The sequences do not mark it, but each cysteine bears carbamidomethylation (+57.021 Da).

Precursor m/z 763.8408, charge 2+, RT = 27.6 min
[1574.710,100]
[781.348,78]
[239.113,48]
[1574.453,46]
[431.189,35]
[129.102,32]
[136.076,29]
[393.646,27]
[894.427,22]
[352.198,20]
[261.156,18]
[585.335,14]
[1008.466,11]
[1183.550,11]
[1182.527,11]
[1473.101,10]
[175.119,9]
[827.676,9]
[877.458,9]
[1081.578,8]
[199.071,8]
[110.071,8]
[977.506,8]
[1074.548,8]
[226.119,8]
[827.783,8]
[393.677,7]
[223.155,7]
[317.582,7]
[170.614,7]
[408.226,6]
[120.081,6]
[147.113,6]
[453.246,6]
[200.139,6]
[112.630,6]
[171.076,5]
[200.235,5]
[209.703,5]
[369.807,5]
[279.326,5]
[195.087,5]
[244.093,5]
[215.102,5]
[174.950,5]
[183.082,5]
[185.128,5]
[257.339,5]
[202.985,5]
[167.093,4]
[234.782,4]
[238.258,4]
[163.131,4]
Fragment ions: 120.08 F immonium, 129.10 y1-H2O, 147.11 y1, 199.07 b2-NH3, 261.16 y2, 408.23 y3, 781.35 y7, 894.43 y8, 1008.47 y9, 1182.53 y11
Interpretation: TNESSNISGNDFNK 0.99
Modified residues: none
Molecular formula: C61H95N19O27
Calculated mass: 1525.6645 Da
Error: +1.7 ppm
Explained intensity: 27%
Backbone bonds with an ion: 7 of 13
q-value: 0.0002
Measured neutral mass: 1525.667 Da
Stretches of unproven order: T1-E3, S8-D11

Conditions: The sample was prepared from Schistosoma mansoni. The sample: material: esophageal fragment; time: adult, 45 days after mouse infection. The protease used was trypsin.